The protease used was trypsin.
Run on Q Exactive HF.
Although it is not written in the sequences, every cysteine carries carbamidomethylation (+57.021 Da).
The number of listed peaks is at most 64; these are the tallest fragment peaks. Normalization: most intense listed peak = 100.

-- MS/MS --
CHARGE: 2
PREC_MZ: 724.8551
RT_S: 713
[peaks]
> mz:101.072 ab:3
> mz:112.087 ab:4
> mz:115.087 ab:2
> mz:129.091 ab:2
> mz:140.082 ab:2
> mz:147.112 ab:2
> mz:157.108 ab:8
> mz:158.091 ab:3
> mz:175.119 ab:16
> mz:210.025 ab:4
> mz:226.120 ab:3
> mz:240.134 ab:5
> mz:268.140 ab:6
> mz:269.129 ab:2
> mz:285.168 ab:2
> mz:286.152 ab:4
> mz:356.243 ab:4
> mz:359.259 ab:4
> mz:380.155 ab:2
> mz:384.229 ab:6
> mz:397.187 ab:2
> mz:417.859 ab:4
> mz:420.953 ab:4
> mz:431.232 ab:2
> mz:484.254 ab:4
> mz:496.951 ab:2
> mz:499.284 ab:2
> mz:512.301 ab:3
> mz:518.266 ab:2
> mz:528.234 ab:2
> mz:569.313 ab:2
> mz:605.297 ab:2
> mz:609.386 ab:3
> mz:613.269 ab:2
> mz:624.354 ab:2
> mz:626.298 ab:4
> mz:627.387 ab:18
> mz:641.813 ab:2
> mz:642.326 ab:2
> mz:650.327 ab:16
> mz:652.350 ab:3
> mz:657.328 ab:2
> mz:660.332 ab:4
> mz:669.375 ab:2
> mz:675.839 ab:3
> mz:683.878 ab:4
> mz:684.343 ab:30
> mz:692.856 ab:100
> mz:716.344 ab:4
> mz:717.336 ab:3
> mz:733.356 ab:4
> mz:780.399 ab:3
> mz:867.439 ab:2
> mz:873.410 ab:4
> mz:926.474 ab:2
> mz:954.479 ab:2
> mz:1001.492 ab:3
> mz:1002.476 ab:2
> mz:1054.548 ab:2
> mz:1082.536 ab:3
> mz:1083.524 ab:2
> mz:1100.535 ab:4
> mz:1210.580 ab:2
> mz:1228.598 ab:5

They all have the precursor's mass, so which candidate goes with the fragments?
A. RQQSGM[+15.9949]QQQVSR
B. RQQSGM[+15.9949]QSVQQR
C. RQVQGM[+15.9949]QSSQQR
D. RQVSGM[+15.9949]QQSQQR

Option C: RQVQGM[+15.9949]QSSQQR. Matched b and y ions by option: 2 for A, 3 for B, 10 for C and 5 for D.

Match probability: 99%
Interpreted peaks: 101.072 (Q immonium), 112.087 (R-17 immonium), 157.108 (y1-18), 158.091 (y1-17), 175.119 (y1), 268.140 (b2-17), 285.168 (b2), 286.152 (y2-17), 356.243 (a3), 384.229 (b3), 431.232 (y3), 512.301 (b4), 518.266 (y4), 569.313 (b5), 605.297 (y5), 652.350 (b6-64), 692.856 (precursor-64^2+), 716.344 (b6), 733.356 (y6), 867.439 (b8-64), 873.410 (y8-64), 1082.536 (b10-64), 1100.535 (y10-64), 1210.580 (b11-64), 1228.598 (y11-64)